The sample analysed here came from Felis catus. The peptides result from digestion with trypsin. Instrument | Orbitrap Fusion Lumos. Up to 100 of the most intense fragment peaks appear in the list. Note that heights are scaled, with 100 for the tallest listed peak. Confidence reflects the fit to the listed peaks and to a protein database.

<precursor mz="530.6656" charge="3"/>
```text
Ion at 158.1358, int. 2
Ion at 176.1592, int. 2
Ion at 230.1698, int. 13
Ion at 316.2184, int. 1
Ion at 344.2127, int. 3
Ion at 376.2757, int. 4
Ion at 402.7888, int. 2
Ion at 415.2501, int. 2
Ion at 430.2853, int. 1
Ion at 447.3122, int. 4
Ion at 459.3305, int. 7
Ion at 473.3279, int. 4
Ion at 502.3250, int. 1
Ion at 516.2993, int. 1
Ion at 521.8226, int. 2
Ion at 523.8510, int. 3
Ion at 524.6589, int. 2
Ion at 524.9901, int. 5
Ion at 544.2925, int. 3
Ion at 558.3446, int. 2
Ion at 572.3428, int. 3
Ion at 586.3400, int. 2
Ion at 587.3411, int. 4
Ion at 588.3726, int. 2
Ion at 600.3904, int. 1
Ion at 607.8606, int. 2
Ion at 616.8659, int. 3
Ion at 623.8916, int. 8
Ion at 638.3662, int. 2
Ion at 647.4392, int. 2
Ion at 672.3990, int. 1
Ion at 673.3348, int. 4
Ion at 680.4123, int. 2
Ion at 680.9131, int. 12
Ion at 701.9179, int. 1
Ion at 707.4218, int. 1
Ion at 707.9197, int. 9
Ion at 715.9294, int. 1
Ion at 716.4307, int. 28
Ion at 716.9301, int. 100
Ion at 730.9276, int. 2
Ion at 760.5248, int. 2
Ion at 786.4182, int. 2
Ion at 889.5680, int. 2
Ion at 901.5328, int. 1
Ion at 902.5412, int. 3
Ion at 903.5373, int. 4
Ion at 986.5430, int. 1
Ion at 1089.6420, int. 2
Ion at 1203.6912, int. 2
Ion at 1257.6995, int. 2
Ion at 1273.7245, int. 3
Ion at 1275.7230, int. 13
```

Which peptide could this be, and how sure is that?
#1 [TMT6plex]-NAEELK[TMT6plex]AK[TMT6plex], almost certain, 99%

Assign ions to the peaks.
230.1698 whole tag
316.2184 a1
344.2127 b1
376.2757 y1
402.7888 y3^2+
415.2501 b2
430.2853 y2-NH3
447.3122 y2
459.3305 y4^2+
516.2993 a3
523.8510 y5^2+
524.6589 precursor-H2O^3+
524.9901 precursor-NH3^3+
544.2925 b3
572.3428 b6^2+
588.3726 y6^2+
600.3904 internal ELK[TMT6plex]
607.8606 b7^2+
623.8916 y7^2+
673.3348 b4
786.4182 b5

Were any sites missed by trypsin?
Total missed: 1 (after K6).